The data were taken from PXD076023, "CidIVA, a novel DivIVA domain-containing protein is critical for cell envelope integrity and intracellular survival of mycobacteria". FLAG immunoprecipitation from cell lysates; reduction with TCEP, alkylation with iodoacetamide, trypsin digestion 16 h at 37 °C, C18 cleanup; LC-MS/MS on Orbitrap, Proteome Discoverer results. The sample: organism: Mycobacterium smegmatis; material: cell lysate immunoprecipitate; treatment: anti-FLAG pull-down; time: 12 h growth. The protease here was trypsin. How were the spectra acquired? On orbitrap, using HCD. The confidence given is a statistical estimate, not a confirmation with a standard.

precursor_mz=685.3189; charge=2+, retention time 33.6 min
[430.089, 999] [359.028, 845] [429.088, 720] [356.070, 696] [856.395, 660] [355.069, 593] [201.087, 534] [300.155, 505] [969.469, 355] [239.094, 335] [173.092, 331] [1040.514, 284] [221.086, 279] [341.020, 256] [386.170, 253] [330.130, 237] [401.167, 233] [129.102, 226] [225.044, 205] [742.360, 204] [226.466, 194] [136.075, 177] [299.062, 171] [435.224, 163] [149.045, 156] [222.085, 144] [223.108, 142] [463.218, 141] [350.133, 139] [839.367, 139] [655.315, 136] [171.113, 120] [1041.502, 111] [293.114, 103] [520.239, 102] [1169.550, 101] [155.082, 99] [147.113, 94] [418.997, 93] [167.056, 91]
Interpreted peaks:
| m/z | ion |
|---|---|
| 655.315 | y5+ |
| 742.360 | y6+ |
| 856.395 | y7+ |
| 969.469 | y8+ |
| 1040.514 | y9+ |
| 1169.550 | y10+ |
| 201.087 | b2+ |
| 330.130 | b3+ |
| 401.167 | b4+ |
| 839.367 | y7-NH3+ |
| 173.092 | a2+ |
Candidate: AEEAINSGFFER, probability 90%
Elemental formula: C60H88N16O21
Precursor error: -5.7 ppm
Matched intensity: 28%
Cleavages seen: 6 of 11
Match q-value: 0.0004
Neutral mass: 1368.623 Da
Order taken from the database: A1-E2, G8-R12